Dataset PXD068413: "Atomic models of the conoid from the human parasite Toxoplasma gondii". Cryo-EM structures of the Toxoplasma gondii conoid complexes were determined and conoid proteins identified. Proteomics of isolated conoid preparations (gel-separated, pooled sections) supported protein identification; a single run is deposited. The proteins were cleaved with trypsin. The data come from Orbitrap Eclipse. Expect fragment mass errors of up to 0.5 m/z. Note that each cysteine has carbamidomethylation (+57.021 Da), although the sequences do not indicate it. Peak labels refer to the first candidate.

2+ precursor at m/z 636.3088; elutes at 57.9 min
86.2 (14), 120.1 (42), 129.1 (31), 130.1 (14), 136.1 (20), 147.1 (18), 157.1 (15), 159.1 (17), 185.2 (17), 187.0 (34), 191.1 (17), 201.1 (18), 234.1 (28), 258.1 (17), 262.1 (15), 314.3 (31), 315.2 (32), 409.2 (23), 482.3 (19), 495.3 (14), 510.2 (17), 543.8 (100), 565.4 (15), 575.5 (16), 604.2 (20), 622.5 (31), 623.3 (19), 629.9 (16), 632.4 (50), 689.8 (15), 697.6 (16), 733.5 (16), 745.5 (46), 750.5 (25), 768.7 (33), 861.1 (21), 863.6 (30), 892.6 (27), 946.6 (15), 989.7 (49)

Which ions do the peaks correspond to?
86.2 [imm L/I] | 120.1 [imm F] | 129.1 [y1-H2O] | 147.1 [y1] | 234.1 [a2] | 262.1 [b2] | 409.2 [b3] | 565.4 [y5] | 622.5 [y6] | 632.4 [b5-H2O] | 733.5 [y7-NH3] | 750.5 [y7] | 863.6 [y8]

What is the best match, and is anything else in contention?
- NFM(+15.99)IQGGDFVK: 0.99